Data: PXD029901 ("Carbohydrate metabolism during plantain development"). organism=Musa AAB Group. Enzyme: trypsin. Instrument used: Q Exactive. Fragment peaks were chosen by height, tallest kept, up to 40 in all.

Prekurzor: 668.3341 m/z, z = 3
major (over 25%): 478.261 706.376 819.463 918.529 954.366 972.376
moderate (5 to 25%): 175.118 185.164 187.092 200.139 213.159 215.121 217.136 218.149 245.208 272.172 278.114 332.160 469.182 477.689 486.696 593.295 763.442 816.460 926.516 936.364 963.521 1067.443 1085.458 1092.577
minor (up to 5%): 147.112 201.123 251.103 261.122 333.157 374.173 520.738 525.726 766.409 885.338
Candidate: EQGHGFDNSIVLLDPYAK (confidence 99%)
Modifications: none
Formula: C90H135N23O29
Precursor mass error: +0.4 ppm
Share of listed intensity explained: 76%
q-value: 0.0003
Order not fixed by the main ion series: E1-N8, P15-Y16
Marked peaks: 147.112: y1, 185.164: internal IV-CO, 200.139: y2-H2O, 201.123: y2-NH3, 213.159: internal IV, 218.149: y2, 261.122: internal PY, 332.160: internal PYA, 477.689: b9-H2O++, 478.261: y4, 486.696: b9++, 593.295: y5, 706.376: y6, 819.463: y7, 885.338: b8, 918.529: y8, 954.366: b9-H2O, 972.376: b9, 1067.443: b10-H2O, 1085.458: b10